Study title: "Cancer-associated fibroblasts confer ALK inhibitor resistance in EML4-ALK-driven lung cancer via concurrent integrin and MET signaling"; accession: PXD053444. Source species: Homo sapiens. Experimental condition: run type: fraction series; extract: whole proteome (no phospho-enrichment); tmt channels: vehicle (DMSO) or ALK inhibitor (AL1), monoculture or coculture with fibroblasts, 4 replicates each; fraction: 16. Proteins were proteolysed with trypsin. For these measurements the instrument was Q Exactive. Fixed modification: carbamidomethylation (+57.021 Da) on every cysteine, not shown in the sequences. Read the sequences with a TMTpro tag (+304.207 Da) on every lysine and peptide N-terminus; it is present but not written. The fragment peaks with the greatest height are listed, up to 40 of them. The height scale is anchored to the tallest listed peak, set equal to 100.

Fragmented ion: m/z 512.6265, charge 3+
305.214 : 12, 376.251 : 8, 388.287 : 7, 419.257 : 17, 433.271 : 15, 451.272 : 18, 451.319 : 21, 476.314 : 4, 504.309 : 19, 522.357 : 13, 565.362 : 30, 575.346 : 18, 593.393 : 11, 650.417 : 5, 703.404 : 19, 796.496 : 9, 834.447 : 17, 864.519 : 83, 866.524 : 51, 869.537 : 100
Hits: {"QAAQMHNK": 0.99}
Molecular formula: C53[13C]14H112N16[15N]4O18S
Calculated mass: 1534.8535 Da
Mass error: +2.7 ppm
Matched intensity: 32%
Cleavages seen: 7 of 7
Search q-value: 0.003
Taxon: Homo sapiens
Order not shown by the fragments: none
Peak annotations: 451.319 y1+ +K; 565.362 y2+ +N; 433.271 b1+ +Q; 504.309 b2+ +A; 575.346 b3+ +A; 703.404 b4+ +Q; 834.447 b5+ +M; 476.314 a2+; 305.214 cleaved tag